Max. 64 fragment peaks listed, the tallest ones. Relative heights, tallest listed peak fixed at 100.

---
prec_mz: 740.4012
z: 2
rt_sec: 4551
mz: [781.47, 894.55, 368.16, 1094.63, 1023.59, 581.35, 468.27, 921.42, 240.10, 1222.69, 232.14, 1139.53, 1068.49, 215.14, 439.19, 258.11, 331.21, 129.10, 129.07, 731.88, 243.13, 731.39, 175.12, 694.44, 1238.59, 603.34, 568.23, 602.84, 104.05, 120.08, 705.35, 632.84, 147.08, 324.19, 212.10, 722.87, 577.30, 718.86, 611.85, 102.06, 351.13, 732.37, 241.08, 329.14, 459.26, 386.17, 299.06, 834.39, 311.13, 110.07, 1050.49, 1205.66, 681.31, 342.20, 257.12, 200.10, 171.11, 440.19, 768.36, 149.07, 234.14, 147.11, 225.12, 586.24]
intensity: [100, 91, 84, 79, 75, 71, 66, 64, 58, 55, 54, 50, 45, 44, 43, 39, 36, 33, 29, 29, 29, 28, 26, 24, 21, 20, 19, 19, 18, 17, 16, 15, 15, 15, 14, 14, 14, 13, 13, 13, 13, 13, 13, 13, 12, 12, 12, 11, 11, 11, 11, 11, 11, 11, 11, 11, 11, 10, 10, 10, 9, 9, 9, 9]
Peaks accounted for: 175.12: y1; 232.14: y2; 331.21: y3; 468.27: y4; 581.35: y5; 694.44: y6; 781.47: y7; 894.55: y8; 1023.59: y9; 1094.63: y10; 1222.69: y11; 611.85: y11++; 258.11: b2; 386.17: b3; 586.24: b5; 1205.66: y11-NH3; 602.84: y11-H2O++; 603.34: y11-NH3++; 240.10: b2-H2O; 241.08: b2-NH3; 368.16: b3-H2O; 439.19: b4-H2O; 568.23: b5-H2O; 681.31: b6-H2O; 768.36: b7-H2O; 102.06: a1; 731.39: parent-H2O++; 731.88: parent-NH3++; 200.10: internal QA; 215.14: internal EL-CO; 225.12: internal EL-H2O; 243.13: internal EL; 257.12: internal QQ; 311.13: internal QAE-H2O; 329.14: internal QAE; 110.07: imm. H
Sequence: EQQAELSILHVGR 99%
Modifications: none; Theoretical neutral mass: 1478.7841 Da; Precursor error: +2.5 ppm; Bond coverage: 11 of 12; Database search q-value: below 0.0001; Precursor neutral mass: 1478.788 Da; Residues the ladder does not order: E1-Q2

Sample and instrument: Sample species: Bacillus atrophaeus ATCC 9372. Conditions of this sample: strain: ATCC 9372; material: spores; extract: SDS-PAGE single band, trypsin digest. The digestion used trypsin. The data come from Q Exactive HF.